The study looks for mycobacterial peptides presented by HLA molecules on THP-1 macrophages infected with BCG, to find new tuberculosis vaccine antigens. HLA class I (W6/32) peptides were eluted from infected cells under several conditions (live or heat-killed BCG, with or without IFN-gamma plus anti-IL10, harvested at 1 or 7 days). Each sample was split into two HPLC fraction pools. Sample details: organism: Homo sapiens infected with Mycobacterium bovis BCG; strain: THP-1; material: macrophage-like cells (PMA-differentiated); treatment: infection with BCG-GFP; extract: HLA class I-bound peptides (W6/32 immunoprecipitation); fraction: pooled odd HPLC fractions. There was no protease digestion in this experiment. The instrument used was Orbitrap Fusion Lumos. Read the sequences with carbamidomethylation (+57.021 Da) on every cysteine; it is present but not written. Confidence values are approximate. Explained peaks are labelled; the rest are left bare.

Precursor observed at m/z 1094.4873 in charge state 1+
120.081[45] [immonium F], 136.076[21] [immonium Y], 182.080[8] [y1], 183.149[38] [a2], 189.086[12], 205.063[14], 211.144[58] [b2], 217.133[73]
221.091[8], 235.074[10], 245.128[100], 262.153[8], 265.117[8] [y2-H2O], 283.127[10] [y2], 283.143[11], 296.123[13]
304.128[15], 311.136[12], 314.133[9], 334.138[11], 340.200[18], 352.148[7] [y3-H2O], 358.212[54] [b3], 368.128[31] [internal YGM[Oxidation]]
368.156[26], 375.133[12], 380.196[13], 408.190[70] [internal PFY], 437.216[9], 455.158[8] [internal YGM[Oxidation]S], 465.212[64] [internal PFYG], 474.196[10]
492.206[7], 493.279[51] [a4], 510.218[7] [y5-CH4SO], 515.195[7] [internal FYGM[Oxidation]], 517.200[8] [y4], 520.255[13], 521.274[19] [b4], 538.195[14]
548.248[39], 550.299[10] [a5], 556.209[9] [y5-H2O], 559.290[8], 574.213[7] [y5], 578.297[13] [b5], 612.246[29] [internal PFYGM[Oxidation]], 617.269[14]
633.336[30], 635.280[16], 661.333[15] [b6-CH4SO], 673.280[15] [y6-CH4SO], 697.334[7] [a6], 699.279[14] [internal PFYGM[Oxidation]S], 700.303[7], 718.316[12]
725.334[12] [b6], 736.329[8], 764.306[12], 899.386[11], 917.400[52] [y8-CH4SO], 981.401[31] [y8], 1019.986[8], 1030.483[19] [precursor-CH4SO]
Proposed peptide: IPFYGM[Oxidation]STY
Chance of being right: 0.99
Other possibilities: n/a
Calculated mass: 1093.4790 Da
Mass error: +0.9 ppm
Backbone bonds with an ion: 8 of 8
Measured neutral mass: 1093.480 Da
Order not fixed by the main ion series: none